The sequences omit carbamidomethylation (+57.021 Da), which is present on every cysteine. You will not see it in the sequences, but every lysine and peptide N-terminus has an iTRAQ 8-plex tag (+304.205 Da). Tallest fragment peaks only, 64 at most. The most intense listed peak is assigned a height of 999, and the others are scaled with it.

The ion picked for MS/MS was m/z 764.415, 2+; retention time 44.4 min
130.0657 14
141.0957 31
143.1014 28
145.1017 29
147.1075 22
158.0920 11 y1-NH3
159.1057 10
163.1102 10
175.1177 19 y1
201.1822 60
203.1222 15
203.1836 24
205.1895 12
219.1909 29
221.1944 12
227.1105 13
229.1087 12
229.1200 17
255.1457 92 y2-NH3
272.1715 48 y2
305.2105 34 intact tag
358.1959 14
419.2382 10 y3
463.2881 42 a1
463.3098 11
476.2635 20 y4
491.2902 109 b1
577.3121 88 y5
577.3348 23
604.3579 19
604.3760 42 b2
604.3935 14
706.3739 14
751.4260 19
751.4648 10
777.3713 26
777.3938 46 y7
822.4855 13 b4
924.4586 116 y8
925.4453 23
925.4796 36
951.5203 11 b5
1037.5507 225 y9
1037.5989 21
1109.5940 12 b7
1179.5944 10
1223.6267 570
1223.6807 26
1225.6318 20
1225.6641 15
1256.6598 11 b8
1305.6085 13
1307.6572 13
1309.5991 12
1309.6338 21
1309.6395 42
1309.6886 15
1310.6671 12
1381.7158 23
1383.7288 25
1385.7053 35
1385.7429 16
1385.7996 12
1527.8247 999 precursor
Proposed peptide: WLFAETGFPR
ID confidence: 99%
Mods: only the fixed ones | Matched intensity: 57% | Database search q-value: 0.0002 | Residues the ladder does not order: none

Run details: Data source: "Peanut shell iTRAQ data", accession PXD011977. organism=Arachis hypogaea. Experimental condition: run type: fraction series; material: shell; extract: high-pH reversed-phase peptide fraction; itraq channels: mixed treatment conditions. Protein digestion was performed with trypsin. The instrument was TripleTOF 5600.